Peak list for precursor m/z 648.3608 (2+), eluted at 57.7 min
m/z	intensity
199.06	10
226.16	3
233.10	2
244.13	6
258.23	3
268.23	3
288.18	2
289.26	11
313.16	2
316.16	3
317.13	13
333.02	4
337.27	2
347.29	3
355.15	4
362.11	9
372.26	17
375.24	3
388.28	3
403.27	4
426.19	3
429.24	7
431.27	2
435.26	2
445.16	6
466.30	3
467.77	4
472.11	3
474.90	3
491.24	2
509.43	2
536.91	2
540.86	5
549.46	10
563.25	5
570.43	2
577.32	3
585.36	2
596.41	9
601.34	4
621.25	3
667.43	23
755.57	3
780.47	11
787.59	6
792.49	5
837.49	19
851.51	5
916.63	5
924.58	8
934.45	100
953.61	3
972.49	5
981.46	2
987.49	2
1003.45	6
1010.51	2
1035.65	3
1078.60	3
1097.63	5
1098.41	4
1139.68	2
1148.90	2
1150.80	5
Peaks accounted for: 372.26: y3, 509.43: y4, 596.41: y5, 667.43: y6, 780.47: y7, 837.49: y8, 934.45: y9, 1097.63: y10, 549.46: y10²⁺, 199.06: b2, 362.11: b3, 787.59: b8, 924.58: b9, 258.23: y2-NH3, 355.15: y3-NH3, 491.24: y4-H2O, 916.63: y9-H2O, 431.27: a4
Match: VVYPGLASHPQK
Probability: 99%
PTMs: none | Chemical formula: C60H94N16O16 | Calculated monoisotopic mass: 1294.7034 Da | Intensity explained: 58% | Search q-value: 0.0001 | Source protein: plant cystathionine gamma-synthase (CGC20_15095, A0A3S7X9N0) | Residues: 297-308

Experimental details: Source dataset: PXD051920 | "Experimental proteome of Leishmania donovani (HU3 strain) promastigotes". Source species: Leishmania donovani. Experimental condition: strain: HU3; material: promastigote cells; time: mid-logarithmic growth phase; medium: RPMI with 10% fetal bovine serum and hemin. Digestion of the proteins employed trypsin. Analysis was carried out on LTQ Orbitrap Velos. MS2 resolution: low (0.5 m/z tolerance).